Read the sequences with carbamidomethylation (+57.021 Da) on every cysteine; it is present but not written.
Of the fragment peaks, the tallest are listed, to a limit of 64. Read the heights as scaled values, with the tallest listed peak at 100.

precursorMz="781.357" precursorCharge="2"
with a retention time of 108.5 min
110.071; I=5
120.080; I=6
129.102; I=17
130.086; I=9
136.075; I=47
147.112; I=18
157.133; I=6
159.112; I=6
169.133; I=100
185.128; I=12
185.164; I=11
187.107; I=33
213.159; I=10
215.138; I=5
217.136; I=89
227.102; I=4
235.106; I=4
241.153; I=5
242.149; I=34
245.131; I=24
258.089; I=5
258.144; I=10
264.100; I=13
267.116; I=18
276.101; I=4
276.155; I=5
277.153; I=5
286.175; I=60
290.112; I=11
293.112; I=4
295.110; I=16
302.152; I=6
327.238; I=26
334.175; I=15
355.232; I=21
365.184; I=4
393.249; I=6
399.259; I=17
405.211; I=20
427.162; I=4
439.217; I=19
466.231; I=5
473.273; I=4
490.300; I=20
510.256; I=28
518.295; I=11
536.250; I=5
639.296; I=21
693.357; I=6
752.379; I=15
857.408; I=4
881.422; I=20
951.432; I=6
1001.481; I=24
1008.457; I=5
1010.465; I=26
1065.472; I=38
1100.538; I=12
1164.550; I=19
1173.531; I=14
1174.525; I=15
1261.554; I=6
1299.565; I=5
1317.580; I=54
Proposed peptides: {"LMGSYEEIEAYEK": "99%"}
Modifications: none | Formula: C69H104N14O25S | Calculated mass: 1560.7018 Da | Explained intensity: 41% | Backbone bonds with an ion: 11 of 12 | Precursor neutral mass: 1560.699 Da | Order taken from the database: L1-M2
Peaks accounted for:
m/z 147.112: y1 +K
m/z 276.155: y2 +E
m/z 439.217: y3 +Y
m/z 510.256: y4 +A
m/z 639.296: y5 +E
m/z 752.379: y6 +I
m/z 881.422: y7 +E
m/z 1010.465: y8 +E
m/z 1173.531: y9 +Y
m/z 1317.580: y11 +GS
m/z 245.131: b2 +LM
m/z 302.152: b3 +G
m/z 129.102: y1-H2O
m/z 130.086: y1-NH3
m/z 258.144: y2-H2O
m/z 1299.565: y11-H2O
m/z 217.136: a2
m/z 258.089: internal-MGS-H2O
m/z 276.101: internal-MGS
m/z 136.075: imm(Y)
m/z 1174.525: y9 isotope

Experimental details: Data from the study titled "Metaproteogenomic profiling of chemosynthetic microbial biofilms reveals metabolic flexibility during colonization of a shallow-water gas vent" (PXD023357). The peptides result from digestion with trypsin.